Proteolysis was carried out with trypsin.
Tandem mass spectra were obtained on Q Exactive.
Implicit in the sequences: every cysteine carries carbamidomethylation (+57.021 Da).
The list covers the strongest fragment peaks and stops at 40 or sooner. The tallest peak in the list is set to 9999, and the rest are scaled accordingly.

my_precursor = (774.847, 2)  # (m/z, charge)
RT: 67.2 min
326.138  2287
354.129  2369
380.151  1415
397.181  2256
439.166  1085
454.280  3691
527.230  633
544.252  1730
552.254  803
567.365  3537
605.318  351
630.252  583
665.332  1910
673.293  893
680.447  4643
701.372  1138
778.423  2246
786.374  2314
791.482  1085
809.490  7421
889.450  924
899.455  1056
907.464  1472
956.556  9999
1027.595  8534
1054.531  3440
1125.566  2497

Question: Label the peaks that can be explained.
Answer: y3 (439.166), y4 (552.254), y5 (665.332), y6 (778.423), y7 (907.464), y8 (1054.531), y9 (1125.566), y4-H3PO4 (454.280), y5-H3PO4 (567.365), y6-H3PO4 (680.447), y7-H3PO4 (809.490), y7-H2O (889.450), y8-H3PO4 (956.556), y9-H3PO4 (1027.595), b5-H3PO4 (397.181), b6-H3PO4 (544.252), b7-H3PO4 (673.293), b8-H3PO4 (786.374), b9-H3PO4 (899.455)

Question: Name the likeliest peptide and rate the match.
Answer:
#1 AS[Phospho]GQAFELILS[Phospho]PR | 99%

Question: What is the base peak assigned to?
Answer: What appears at m/z 956.556 is y8-H3PO4, namely the last 8 residues (FELILSPR), charge 1+ after loss of phosphoric acid.

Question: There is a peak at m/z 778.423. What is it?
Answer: m/z 778.423, ion y6, the last 6 residues (LILSPR), charge 1+.

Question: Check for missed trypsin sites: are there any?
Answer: No, none.